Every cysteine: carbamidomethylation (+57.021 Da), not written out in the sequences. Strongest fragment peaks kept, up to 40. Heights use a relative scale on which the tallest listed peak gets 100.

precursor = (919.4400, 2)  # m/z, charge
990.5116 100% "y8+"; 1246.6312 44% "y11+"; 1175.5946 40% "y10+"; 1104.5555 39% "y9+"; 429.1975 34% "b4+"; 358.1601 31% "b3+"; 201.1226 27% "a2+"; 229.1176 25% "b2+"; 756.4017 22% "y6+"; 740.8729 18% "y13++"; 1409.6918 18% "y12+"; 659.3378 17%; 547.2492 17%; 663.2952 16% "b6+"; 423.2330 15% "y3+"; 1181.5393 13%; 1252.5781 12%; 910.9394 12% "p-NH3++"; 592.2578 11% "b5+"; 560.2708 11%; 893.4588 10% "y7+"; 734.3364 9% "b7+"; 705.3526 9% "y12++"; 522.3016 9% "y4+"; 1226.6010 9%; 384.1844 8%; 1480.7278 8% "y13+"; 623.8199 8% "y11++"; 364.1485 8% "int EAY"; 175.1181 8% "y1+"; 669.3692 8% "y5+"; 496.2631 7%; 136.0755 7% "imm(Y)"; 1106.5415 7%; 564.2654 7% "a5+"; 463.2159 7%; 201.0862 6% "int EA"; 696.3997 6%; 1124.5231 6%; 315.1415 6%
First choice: N(+0.98)LEAYAANPHSFVFTR (fairly confident, 90%)
PTMs: deamidation on N1 | Bonds covered: 13 of 15 | Protein: Suppressor of SWI4 1 homolog (PPAN, Q9NQ55) | Residues: 21-36 | Species: Homo sapiens | Measured neutral mass: 1836.865 Da

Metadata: Organism: Homo sapiens. Peptides were produced with trypsin as the protease. Peptides were fragmented with HCD.